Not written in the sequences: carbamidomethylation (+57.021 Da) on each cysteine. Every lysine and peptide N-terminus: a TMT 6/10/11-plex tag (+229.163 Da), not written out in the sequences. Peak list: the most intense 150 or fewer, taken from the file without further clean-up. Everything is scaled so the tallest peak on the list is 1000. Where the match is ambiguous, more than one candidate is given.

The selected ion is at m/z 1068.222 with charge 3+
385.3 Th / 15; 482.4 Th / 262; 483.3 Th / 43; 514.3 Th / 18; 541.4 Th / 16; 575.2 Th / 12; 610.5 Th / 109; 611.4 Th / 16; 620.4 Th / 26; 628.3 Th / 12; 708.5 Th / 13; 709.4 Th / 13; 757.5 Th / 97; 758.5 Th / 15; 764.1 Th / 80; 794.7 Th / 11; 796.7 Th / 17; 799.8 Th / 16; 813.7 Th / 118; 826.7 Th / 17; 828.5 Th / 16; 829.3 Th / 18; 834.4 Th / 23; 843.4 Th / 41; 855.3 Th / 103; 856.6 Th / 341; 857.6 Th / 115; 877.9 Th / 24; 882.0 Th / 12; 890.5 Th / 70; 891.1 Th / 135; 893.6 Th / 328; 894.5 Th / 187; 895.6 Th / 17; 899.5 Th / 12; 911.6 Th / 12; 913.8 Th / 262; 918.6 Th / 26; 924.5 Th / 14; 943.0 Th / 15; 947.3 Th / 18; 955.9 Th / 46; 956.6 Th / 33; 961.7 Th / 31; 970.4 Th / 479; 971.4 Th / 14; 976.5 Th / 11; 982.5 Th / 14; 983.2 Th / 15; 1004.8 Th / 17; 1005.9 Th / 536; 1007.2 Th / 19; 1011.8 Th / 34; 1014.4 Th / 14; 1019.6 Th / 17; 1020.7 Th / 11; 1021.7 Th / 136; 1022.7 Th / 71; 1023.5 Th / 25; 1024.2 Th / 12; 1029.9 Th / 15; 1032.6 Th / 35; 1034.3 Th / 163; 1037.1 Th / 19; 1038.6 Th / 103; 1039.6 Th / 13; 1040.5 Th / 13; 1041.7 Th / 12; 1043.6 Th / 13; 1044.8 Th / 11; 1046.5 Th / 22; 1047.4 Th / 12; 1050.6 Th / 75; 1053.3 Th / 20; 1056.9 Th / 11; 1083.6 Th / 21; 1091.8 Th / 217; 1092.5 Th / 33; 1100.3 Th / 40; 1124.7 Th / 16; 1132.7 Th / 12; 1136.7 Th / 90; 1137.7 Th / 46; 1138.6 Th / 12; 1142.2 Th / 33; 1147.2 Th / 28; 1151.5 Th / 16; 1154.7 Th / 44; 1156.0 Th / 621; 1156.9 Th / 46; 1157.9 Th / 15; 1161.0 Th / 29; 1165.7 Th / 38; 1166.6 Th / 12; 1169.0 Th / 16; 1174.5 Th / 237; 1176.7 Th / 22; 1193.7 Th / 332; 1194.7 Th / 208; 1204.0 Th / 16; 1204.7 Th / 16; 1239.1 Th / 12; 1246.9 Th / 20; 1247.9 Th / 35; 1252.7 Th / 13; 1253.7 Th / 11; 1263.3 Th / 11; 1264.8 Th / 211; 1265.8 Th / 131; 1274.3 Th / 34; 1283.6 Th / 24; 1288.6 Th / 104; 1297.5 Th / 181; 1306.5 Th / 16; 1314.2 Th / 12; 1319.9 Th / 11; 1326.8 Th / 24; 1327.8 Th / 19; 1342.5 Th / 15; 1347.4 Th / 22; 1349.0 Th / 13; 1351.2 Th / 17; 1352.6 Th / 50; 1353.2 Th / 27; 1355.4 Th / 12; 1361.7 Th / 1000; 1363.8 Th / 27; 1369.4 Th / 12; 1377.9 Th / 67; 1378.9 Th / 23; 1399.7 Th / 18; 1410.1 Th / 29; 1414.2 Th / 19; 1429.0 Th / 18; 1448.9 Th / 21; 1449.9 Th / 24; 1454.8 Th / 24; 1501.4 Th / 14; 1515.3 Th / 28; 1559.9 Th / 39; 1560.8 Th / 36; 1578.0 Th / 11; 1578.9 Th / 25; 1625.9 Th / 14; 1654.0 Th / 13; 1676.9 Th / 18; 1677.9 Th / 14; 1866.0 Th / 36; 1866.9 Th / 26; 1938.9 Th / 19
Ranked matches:
- FGGEHVPNSPFQVT(+27.99)ALAGDQPSVQPPLR (0.90)
Formula: C141[13C]4H221N38[15N]O43; Backbone bonds with an ion: 15 of 27; Order taken from the database: F1-E4, P7-S9, P10-Q12, P21-V23, P25-R28
Peak annotations:
y4	482.4
y4 iso1	483.3
y5	610.5
y5 iso1	611.4
b4	620.4
b5	757.5
b5 iso1	758.5
b12++	764.1
b13++	813.7
b6	856.6
b6 iso1	857.6
y8	893.6
y8 iso1	894.5
b15++	913.8
b16++	970.4
b17++	1005.9
y9	1021.7
y9 iso1	1022.7
b18++	1034.3
b8-NH3	1050.6
b19++	1091.8
y10	1136.7
b9	1154.7
b20++	1156.0
y22++	1174.5
y11-NH3	1176.7
y11	1193.7
y11 iso1	1194.7
y12	1264.8
y12 iso1	1265.8
b23-H2O++ or b23-NH3++	1288.6
b23++	1297.5
y13	1377.9
y13 iso1	1378.9
y14	1448.9
y15-H2O	1559.9
y15-H2O iso1	1560.8

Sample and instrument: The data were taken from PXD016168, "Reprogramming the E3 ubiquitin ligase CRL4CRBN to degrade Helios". The sample was prepared from Homo sapiens. Digestion was done with trypsin. Measured on Orbitrap Fusion Lumos (CID). Expect fragment mass errors of up to 0.5 m/z.